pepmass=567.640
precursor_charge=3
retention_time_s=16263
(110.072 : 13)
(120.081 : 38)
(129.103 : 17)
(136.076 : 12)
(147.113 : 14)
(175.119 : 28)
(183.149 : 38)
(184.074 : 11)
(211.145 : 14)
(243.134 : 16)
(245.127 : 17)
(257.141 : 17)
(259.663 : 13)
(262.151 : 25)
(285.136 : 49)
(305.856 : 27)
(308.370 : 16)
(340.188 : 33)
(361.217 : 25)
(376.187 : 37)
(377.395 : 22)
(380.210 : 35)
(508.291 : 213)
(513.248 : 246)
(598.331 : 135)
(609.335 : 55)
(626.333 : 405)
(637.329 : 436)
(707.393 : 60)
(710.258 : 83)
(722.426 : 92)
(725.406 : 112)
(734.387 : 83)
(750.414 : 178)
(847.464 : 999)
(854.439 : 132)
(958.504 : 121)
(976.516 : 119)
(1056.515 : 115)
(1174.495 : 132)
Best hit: HFLDLVEPLEFVSR
How sure: near certain, 99%
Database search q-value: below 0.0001 | Order not shown by the fragments: H1-F2, L3-D4
Fragment matches:
- y1, 175.119
- y2, 262.151
- y3, 361.217
- y4, 508.291
- y5, 637.329
- y6, 750.414
- y7, 847.464
- y8, 976.516
- b2, 285.136
- b4, 513.248
- b5, 626.333
- b6, 725.406
- b7, 854.439
- y2-NH3, 245.127
- y8-H2O, 958.504
- b3-H2O, 380.210
- b6-H2O, 707.393
- a2, 257.141
- a5, 598.331
- internal PL-CO, 183.149
- internal PL, 211.145
- internal LE, 243.134
- internal EPL, 340.188
- internal FLD, 376.187
- imm H, 110.072
- imm F, 120.081

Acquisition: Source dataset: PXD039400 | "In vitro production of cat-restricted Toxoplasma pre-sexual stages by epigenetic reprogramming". Species in the dataset: Homo sapiens and Toxoplasma gondii RH. Recorded for this sample: strain: RH AP2XII-1 mAID / AP2XI-2 mAID; material: infected human foreskin fibroblast cells; genotype: AP2XII-1 and AP2XI-2 conditional double knockdown (auxin-inducible degron); treatment: indole-3-acetic acid (AP2 depletion); time: 48 h; medium: DMEM with 10% fetal bovine serum. Cleaved with trypsin. Measurements were performed with Q Exactive HF as the instrument.